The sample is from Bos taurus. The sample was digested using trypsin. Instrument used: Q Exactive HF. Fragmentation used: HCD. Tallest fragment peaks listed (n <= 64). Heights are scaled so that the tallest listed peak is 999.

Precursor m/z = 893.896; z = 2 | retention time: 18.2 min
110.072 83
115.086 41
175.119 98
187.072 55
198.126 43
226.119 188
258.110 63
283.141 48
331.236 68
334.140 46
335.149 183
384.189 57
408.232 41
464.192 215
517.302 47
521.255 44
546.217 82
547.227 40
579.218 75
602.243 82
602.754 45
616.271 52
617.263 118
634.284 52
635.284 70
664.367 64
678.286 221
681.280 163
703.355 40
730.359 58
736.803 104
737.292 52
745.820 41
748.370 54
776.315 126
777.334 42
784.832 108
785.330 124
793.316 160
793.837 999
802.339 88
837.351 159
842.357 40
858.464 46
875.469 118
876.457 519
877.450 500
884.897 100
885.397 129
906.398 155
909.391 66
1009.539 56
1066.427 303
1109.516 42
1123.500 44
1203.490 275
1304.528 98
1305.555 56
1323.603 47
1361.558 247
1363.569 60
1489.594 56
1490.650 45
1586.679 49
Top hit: LSPQGTHC(+57.02)IDVDEC(+57.02)R
P(correct): 0.99
Chemical formula: C71H115N23O27S2
Share of listed intensity explained: 61%
Measured neutral mass: 1785.777 Da
Order not fixed by the main ion series: none
Fragment matches:
mz,ion
793.84,y(13)²⁺
1066.43,y(8)
1203.49,y(9)
1361.56,y(11)
678.29,y(5)
464.19,y(3)
226.12,internal PQ
335.15,y(2)
681.28,y(11)²⁺
793.32,y(6)
837.35,y(14)²⁺
906.40,y(7)
885.40,precursor-H2O²⁺ 13C
785.33,y(13)-NH3²⁺
784.83,y(13)-H2O²⁺
736.80,y(12)-NH3²⁺
884.90,precursor-H2O²⁺
175.12,y(1)
1304.53,y(10)
110.07,immonium H
602.24,y(9)²⁺
579.22,y(4)
384.19,internal PQGT
1489.59,y(12)
1586.68,y(13)
283.14,internal PQG
1323.60,b(12)
1109.52,b(10)
703.36,b(7)-H2O